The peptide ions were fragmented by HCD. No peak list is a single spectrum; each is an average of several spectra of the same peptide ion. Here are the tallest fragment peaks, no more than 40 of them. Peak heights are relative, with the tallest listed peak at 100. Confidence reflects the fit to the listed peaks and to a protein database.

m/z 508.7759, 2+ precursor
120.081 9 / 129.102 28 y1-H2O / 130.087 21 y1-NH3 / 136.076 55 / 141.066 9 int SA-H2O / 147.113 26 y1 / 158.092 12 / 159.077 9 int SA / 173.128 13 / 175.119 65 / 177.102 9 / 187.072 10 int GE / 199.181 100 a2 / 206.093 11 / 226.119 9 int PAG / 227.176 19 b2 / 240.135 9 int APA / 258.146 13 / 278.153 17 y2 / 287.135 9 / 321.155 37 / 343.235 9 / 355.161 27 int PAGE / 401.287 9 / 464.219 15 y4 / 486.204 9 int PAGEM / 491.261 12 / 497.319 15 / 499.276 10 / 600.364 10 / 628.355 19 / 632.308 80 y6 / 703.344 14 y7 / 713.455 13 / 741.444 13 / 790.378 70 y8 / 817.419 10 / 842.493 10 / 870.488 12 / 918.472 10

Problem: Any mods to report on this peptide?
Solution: Negative.

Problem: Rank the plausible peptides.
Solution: LISAPAGEMK
Certainty: high
Not ruled out: none in contention